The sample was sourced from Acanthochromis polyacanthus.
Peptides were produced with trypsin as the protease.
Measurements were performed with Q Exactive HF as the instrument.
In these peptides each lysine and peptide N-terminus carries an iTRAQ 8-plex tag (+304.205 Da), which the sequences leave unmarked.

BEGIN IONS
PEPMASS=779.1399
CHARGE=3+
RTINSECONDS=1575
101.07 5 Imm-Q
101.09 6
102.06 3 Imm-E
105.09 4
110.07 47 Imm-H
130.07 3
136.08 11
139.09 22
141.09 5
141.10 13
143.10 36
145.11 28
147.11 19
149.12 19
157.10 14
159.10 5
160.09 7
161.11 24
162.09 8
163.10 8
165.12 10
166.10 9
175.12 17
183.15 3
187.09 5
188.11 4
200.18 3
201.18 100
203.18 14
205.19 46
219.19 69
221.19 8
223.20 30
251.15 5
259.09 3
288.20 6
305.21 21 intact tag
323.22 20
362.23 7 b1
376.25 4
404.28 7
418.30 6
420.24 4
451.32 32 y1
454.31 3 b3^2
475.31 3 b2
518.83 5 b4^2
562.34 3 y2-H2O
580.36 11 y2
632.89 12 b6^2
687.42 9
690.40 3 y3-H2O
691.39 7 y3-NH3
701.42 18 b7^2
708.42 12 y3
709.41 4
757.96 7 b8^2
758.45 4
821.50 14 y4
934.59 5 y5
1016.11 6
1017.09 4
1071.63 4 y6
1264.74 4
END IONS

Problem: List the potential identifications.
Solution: GLKEVEHLIQEK (near certain)

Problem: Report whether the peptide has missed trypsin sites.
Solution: Cleavage was missed after K3, for a total of 1.

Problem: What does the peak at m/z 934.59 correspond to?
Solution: For m/z 934.59, the assignment is y5: the last 5 residues (LIQEK), charge 1+.

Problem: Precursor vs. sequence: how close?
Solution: We calculate m/z 779.1419, so the error is -2.6 ppm.